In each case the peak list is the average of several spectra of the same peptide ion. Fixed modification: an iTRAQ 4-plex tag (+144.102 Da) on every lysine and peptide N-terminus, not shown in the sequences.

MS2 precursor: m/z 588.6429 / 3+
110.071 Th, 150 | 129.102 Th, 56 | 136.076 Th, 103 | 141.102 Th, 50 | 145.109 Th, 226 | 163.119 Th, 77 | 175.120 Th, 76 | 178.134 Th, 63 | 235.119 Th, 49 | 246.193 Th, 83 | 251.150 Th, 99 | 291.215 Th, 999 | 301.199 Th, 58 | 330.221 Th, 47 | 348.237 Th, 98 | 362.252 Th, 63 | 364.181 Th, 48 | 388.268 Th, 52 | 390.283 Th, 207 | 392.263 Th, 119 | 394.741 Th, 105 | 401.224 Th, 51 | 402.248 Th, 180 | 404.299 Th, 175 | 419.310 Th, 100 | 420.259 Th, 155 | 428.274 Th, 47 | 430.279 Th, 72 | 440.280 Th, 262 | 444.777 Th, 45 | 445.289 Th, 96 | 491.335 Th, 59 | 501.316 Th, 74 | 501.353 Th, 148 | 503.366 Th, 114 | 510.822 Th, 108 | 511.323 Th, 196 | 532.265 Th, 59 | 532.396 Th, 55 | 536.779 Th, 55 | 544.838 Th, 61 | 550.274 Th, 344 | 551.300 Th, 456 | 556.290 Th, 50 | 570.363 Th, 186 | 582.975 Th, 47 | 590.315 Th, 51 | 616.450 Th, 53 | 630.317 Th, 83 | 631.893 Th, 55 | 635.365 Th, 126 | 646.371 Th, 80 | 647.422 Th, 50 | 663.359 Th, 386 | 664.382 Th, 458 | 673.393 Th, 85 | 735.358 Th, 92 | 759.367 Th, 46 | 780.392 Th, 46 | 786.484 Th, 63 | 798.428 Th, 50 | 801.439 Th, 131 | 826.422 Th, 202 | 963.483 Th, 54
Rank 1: GFSNLYHHLMEK - 99%
Mods: only the fixed ones; Chemical formula: C75[13C]6H122N20[15N]2O20S; Explained intensity: 53%; Bonds covered: 8 of 11; Order taken from the database: G1-N4
Ions assigned: 110.07: imm(H) | 136.08: imm(Y) | 145.11: whole tag | 251.15: int(HL) | 291.22: y1 | 401.22: y5++ | 402.25: y2-H2O | 420.26: y2 | 532.27: b4-H2O | 550.27: b4 | 551.30: y3 | 635.37: a5 | 646.37: y4-H2O | 663.36: b5 | 664.38: y4 | 798.43: a6 | 801.44: y5 | 826.42: b6 | 963.48: b7

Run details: Species: Plasmodium falciparum. Dissociation method: HCD.